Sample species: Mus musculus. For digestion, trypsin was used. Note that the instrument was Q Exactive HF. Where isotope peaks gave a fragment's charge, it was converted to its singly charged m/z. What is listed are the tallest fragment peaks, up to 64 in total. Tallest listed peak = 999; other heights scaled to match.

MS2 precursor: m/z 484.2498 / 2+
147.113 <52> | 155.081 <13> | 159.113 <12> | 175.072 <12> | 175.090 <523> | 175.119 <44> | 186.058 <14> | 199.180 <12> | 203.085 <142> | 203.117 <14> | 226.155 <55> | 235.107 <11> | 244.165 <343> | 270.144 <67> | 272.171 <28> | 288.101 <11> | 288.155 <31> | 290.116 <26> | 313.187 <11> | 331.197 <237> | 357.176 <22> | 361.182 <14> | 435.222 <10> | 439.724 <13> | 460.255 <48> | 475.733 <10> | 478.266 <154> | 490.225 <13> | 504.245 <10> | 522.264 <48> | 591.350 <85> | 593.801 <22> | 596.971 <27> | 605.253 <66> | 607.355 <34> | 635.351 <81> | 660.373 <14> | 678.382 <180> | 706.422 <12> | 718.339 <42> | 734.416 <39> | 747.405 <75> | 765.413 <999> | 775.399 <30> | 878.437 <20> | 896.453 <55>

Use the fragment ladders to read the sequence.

Neutral mass 966.485 Da (precursor m/z 484.2498, 2+).

Stepping through the y ions from the C-terminus, beginning from water plus a proton (19.018):
y1 147.113: +128.095 = K
y2 244.165: +97.052 = P
y3 331.197: +87.032 = S
y4 478.266: +147.069 = F
y5 591.350: +113.084 = L/I
y6 678.382: +87.032 = S
y7 765.413: +87.031 = S
y8 896.453: +131.040 = M
Last y ion to MH+: 71.04 = A

b series, N-terminal end first, starting from the mass of a proton (1.007):
b2 203.085: +202.078 = possibly A + M, or C + V, or D + S, or T + T (order not shown)
b3 290.116: +87.031 = S

The match is AMSSLFSPK (calculated mass 966.484 Da). Telling L from I takes more than these masses.

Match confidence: almost certain
Ions assigned: 147.113 = y1 | 175.072 = internal SS | 175.090 = a2 | 203.085 = b2 | 226.155 = y2-H2O | 235.107 = internal FS | 244.165 = y2 | 270.144 = internal SSL-H2O | 288.155 = internal SSL | 290.116 = b3 | 313.187 = y3-H2O | 331.197 = y3 | 435.222 = internal SSLF | 439.724 = y8-H2O²⁺ | 460.255 = y4-H2O | 475.733 = precursor-NH3²⁺ | 478.266 = y4 | 591.350 = y5 | 660.373 = y6-H2O | 678.382 = y6 | 747.405 = y7-H2O | 765.413 = y7 | 878.437 = y8-H2O | 896.453 = y8